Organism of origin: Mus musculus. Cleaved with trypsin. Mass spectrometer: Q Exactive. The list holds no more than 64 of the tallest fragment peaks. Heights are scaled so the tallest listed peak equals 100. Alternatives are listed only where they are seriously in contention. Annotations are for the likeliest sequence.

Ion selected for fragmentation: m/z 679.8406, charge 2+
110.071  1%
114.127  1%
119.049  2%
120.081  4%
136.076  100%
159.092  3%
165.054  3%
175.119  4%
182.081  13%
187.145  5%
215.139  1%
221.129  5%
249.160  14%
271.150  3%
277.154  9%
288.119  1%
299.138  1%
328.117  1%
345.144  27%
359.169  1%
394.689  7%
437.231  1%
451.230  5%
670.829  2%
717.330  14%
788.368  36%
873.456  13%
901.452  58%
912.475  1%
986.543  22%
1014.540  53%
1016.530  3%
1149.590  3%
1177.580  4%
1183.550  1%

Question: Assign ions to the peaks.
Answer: 182.081 (y1) | 345.144 (y2) | 271.150 (b2) | 717.330 (b6) | 359.169 (b6++) | 788.368 (b7) | 394.689 (b7++) | 901.452 (b8) | 451.230 (b8++) | 1014.540 (b9) | 873.456 (a8) | 986.543 (a9) | 670.829 (prec-H2O++) | 249.160 (int. LY-CO) | 277.154 (int. LY) | 120.081 (F immonium) | 136.076 (Y immonium)

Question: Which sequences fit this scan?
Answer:
* NRPSFDAILYY (confidence 99%)

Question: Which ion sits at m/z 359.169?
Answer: The m/z 359.169 peak is b6++, meaning the first 6 residues (NRPSFD), charge 2+.

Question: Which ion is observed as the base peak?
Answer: The ion Y immonium gives the peak at m/z 136.076; it corresponds to the immonium ion of tyrosine.